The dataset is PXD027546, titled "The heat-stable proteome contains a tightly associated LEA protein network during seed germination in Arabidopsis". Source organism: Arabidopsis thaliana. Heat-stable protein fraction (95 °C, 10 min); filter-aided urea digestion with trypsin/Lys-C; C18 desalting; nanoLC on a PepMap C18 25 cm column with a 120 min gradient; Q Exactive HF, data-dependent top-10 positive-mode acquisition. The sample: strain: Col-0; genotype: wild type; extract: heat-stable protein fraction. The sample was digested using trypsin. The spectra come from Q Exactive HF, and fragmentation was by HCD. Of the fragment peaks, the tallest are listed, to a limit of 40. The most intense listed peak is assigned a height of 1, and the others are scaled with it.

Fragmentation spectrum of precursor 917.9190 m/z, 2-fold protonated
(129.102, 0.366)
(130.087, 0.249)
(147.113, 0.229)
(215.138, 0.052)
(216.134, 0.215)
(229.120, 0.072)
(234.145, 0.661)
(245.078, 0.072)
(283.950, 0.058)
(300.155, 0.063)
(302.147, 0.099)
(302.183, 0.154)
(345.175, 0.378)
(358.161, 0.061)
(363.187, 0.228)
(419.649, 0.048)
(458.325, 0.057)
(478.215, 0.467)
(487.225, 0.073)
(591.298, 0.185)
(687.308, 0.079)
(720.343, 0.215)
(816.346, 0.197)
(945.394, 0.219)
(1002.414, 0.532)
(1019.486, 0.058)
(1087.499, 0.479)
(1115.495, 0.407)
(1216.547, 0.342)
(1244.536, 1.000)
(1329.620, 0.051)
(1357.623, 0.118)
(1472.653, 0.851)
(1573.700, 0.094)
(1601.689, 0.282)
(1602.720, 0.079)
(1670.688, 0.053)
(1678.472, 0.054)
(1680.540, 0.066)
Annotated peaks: 147.113 [y1 +K], 234.145 [y2 +S], 363.187 [y3 +E], 478.215 [y4 +D], 591.298 [y5 +I], 720.343 [y6 +E], 1019.486 [y9 +EGI], 487.225 [b5], 687.308 [b7 +AE], 816.346 [b8 +E], 945.394 [b9 +E], 1002.414 [b10 +G], 1115.495 [b11 +I], 1244.536 [b12 +E], 1357.623 [b13 +I], 1472.653 [b14 +D], 1601.689 [b15 +E], 129.102 [y1-H2O], 130.087 [y1-NH3], 216.134 [y2-H2O], 345.175 [y3-H2O], 1087.499 [a11], 1216.547 [a12], 1329.620 [a13], 1573.700 [a15], 229.120 [int(ID)], 245.078 [int(DE)], 300.155 [int(EGI)], 358.161 [int(EID)]
Leading candidate: SGGERAEEEGIEIDESK [high]
Mods: none | Molecular formula: C73H119N21O34 | Monoisotopic mass: 1833.8228 Da | Precursor mass error: +0.3 ppm | Explained intensity: 92% | Bonds covered: 11 of 16 | Measured neutral mass: 1833.823 Da | Residues the ladder does not order: S1-R5, A6-E7